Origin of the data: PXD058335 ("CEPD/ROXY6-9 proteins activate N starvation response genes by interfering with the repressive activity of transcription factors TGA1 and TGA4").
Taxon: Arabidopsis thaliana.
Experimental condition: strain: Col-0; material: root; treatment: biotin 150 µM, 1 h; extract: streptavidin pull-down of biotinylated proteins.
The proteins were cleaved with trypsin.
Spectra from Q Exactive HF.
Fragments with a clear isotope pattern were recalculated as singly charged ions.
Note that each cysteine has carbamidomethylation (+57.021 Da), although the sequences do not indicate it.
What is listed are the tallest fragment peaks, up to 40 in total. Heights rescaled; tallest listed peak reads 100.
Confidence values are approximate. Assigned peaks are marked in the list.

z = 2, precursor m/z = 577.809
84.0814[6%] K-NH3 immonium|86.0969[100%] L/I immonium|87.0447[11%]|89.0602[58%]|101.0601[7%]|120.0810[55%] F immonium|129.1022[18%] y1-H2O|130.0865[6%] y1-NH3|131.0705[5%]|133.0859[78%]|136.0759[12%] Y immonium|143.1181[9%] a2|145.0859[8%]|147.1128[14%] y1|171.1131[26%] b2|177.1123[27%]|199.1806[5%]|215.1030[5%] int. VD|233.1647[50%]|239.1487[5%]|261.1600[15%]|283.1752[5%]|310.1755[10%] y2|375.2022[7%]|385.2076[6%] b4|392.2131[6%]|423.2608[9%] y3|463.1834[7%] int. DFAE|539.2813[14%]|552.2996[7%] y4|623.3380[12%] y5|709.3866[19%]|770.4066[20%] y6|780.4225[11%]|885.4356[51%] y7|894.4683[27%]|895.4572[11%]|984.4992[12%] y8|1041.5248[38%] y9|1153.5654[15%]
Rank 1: LGVDFAELYK, very high, 99%
Monoisotopic mass: 1153.6019 Da
Cleavages seen: 9 of 9
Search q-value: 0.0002
Precursor neutral mass: 1153.603 Da
Order not shown by the fragments: none